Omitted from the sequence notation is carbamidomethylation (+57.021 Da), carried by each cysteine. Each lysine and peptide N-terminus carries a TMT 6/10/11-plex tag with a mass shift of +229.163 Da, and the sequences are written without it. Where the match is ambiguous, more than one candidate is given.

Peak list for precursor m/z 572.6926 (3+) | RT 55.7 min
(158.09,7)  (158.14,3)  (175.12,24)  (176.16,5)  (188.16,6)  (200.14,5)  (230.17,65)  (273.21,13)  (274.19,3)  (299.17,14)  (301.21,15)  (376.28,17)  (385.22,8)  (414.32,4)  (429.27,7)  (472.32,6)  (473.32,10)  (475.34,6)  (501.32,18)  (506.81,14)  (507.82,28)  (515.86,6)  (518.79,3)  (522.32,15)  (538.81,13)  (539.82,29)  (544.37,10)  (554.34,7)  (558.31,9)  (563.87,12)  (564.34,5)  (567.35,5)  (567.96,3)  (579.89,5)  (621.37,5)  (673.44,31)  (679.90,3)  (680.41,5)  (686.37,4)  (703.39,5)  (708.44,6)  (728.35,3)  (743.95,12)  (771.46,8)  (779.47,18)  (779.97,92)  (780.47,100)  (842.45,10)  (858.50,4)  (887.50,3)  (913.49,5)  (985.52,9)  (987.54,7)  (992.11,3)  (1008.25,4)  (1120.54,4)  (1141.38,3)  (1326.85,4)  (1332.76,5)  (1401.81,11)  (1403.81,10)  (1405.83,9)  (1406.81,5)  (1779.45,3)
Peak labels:
tag ion: 230.17
y4: 673.44
y1: 376.28
b1: 301.21
b5++: 522.32
a1: 273.21
b3: 558.31
b2: 429.27
y5++: 515.86
y2: 475.34
y8++: 708.44
y6++: 579.89
b7++: 621.37
b4: 686.37
Putative IDs:
- AQEQKPTVK	99%
Modified residues: only the fixed ones
Theoretical neutral mass: 1715.0550 Da
Share of listed intensity explained: 26%
Residues the ladder does not order: P6-T7

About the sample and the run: The biological material was derived from Synechococcus elongatus PCC 7942 = FACHB-805. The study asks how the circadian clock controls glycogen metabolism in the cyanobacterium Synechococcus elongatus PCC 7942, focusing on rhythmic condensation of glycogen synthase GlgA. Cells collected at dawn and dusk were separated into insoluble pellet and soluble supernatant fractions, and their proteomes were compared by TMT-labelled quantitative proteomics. Sample details: strain: PCC 7942; time: dusk; extract: insoluble pellet fraction. Protease used: trypsin. Spectra were recorded on Orbitrap Fusion Lumos using HCD fragmentation.